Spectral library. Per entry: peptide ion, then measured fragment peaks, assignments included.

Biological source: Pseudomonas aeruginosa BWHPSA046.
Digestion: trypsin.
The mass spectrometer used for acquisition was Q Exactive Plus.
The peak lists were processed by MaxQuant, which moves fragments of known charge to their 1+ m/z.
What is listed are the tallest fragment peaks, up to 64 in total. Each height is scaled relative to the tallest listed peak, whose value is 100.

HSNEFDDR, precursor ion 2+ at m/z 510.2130
72.0817 9
75.2566 5
84.0816 7
86.0976 5
97.4354 4
101.2493 7
107.9674 4
110.0715 100 H immonium
110.7996 5
112.0876 14 R-NH3 immonium
118.5853 5
119.4486 4
150.2737 6
158.7593 5
158.9641 7
171.0761 5
175.1187 29 y_1
225.0985 23 b_2
239.0571 5
290.1459 35 y_2
290.2644 5
303.5103 5
354.1990 31
421.9932 9
439.2061 6
450.2687 22
458.2183 38
464.8181 6
480.2815 5
491.2458 6
491.7322 6
492.2901 51
594.5912 5
669.2145 5
712.2605 6
729.3537 10
795.3239 11 y_6
812.3809 6
882.3613 39 y_7
883.3507 9
911.0245 5
1001.4099 29
Match probability: 0.98

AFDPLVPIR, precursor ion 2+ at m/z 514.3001
72.0813 19 V immonium
74.0606 3
84.0448 3
84.0813 12
86.0968 100 L/I immonium
87.0558 3
88.0397 4 D immonium
97.8262 3
101.0713 3
102.0555 6
110.0718 5
120.0807 41 F immonium
127.0869 6
129.1021 9
130.0864 3
136.0753 17
143.1179 3
147.1127 3
157.1342 3
158.0921 4 y_1-NH3
159.0918 4
174.0039 3
175.1187 19 y_1
183.1134 3
183.1486 14 int. PL-CO
185.0908 3 int. DP-CO
185.1647 10
191.1176 29 a_2
197.1283 5 int. VP
199.1808 4
201.1230 6
211.1432 11 int. PL
213.0865 4 int. DP
219.1123 14 b_2
227.1741 3
229.1191 5
230.0770 4
263.1027 5 int. FD
272.1715 11
274.1865 12
310.2121 4 int. PLV
326.1720 4 int. DPL
334.1373 8 b_3
361.1827 18
368.2288 4 y_3-NH3
385.2550 22 y_3
409.1711 5
439.2916 3
454.1901 3
460.2508 22
484.3249 13 y_4
522.2570 4
567.2741 4
573.3387 7
597.4056 8 y_5
603.3411 10
694.4588 83 y_6
716.4203 4
767.3836 6
798.4644 8
809.4828 15 y_7
813.4838 15
896.4678 3
913.4954 15
Match probability: 0.99

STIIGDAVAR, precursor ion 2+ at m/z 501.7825
70.0658 5
72.0814 14 V immonium
73.0476 2
74.0607 3 T immonium
84.0449 3
84.0813 2
86.0969 100 L/I immonium
88.0397 2 D immonium
91.0578 10
101.0714 4
110.0718 4
116.0708 6
120.0809 4
129.1022 2
133.0604 2
136.0756 6
143.0815 6
147.1126 2
149.0446 9
158.0924 2 y_1-NH3
159.0761 2
161.0917 10 a_2
167.0553 40
171.0765 8 b_2-H2O
171.1489 3
175.1189 11 y_1
185.1647 3
186.0869 2
187.1439 7 int. TI-CO
189.0865 18 b_2
197.1285 2 int. TI-H2O
199.1803 14 int. II-CO
201.1233 2
213.1591 2
215.1387 3 int. TI
219.1483 2
221.0836 2
227.1740 4 int. II
239.0945 14
244.0921 2 int. GDA
246.1562 4 y_2
256.1652 5
281.0501 8
284.1600 45 b_3-H2O
288.2021 5
299.0612 86
302.1704 12 b_3
315.1291 2
344.9760 16
345.2238 2 y_3
359.0277 17
372.1508 3
415.0360 33
416.2601 27 y_4
531.2868 8 y_5
560.2789 5
588.3085 97 y_6
632.3328 3
675.3560 2
701.3924 83 y_7
745.4188 3
788.4459 3
803.4230 4
814.4767 23 y_8
Match probability: 0.99

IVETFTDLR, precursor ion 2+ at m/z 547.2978
84.0452 7 E-H2O immonium
84.0814 9
86.0969 100 L/I immonium
87.0561 3
92.4008 4
101.0709 6
102.0554 6 E immonium
110.0718 11
120.0807 20 F immonium
125.2748 3
127.0872 3
129.1026 5
130.0650 3
136.0762 16
137.0339 3
147.1131 3
172.3394 3
175.1192 13 y_1
185.1645 42 a_2
194.0535 3
199.1799 6
207.5999 3
213.1600 15 b_2
221.1292 10 int. TF-CO
227.8098 3
231.1128 6 int. TF-H2O
246.1552 8
249.1229 3 int. TF
276.1682 4
288.2026 27 y_2
300.1390 3
340.1919 3
344.1981 3
477.2495 5
492.2319 4
503.7222 3
504.2749 5 y_4
518.2645 8
560.2700 5
599.3133 3
617.3373 13
651.3475 8 y_5
656.3627 4
730.4166 13
752.3881 22 y_6
822.4262 6
843.5085 4
863.4355 6 y_7-H2O
881.4352 56 y_7
980.5035 8 y_8
Match probability: 0.99

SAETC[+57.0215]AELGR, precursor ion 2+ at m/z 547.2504
84.0814 35
86.0970 40 L/I immonium
98.6398 12
101.0717 11
102.0553 21 E immonium
110.0717 29
114.3418 10
127.0868 31
129.1028 33
131.0815 83 a_2
136.0759 18
140.9977 11
157.1321 11
159.0762 100 b_2
175.1191 54 y_1
183.8423 11
216.9370 11
232.0935 11
232.1409 25 y_2
288.1194 23 b_3
288.2032 12
290.7814 13
293.2808 11
330.4397 10
342.6707 12
345.2253 13 y_3
396.5201 18
407.1821 12
545.3019 39 y_5
705.3295 52 y_6
806.3898 66 y_7
807.3799 16
824.3724 14
917.4014 15
935.4082 39
Match probability: 0.99

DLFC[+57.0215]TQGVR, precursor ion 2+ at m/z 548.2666
84.0815 5
86.0969 100 L/I immonium
88.0395 5 a_1
97.8264 7
110.0719 9
120.0809 41 F immonium
122.0022 5
129.1025 12
136.0758 33
147.1128 15
155.0819 17
159.0776 8
175.1188 15 y_1
178.0314 5
183.1495 19
201.1235 52 a_2
201.1401 6
205.0647 14
206.0642 6
223.1096 9
226.1189 35
227.1757 6
229.1189 22 b_2
249.1608 5
254.1498 19
260.1971 5
262.1520 17
268.1655 6
273.1195 8
274.1890 9 y_2
304.1289 17
311.2074 6
322.1393 14
331.2098 5 y_3
335.1096 13
364.1869 18
379.2295 6
434.1771 6
435.1739 7
460.9514 13
483.2602 6
519.2613 6
560.3064 26 y_5
659.3489 10
674.3562 15
675.3594 22
718.3246 6
720.3441 49 y_6
757.4424 67
758.4570 8
822.4276 18
867.4072 31 y_7
885.4990 38
976.3336 6
982.5562 62
1094.5905 35
Match probability: 0.99